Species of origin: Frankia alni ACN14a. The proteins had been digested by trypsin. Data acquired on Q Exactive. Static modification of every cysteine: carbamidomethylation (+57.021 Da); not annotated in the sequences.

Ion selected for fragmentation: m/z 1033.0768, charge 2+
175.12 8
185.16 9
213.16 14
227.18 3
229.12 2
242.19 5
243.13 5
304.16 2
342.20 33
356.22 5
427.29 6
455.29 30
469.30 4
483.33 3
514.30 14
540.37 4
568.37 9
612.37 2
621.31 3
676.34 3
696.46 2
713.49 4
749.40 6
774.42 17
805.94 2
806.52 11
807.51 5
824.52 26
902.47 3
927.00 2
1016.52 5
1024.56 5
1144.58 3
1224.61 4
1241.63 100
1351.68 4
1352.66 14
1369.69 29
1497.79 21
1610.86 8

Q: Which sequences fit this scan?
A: LVELLKQPQNQPYPIER
Probability correct: 99%

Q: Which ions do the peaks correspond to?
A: 1241.63 y10, 342.20 b3, 455.29 b4, 1369.69 y11, 824.52 b7, 1497.79 y12, 774.42 y6, 1352.66 y11-17, 213.16 b2, 514.30 y4, 806.52 b7-18, 568.37 b5, 185.16 a2, 1610.86 y13, 175.12 y1, 427.29 a4, 749.40 y12(2+), 1024.56 prec-17(2+), 1016.52 y8, 356.22 int(ELL), 243.13 int(EL), 242.19 int(LK), 540.37 a5, 1224.61 y10-17, 1351.68 y11-18, 902.47 y7, 1144.58 y9, 621.31 y10(2+), 676.34 y11-18(2+), 227.18 int(LL), 229.12 int(VE), 805.94 y13(2+), 696.46 b6, 927.00 y15(2+), 304.16 y2

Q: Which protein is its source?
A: ATP synthase subunit alpha (atpA, Q0RDB2), residues 428 to 444.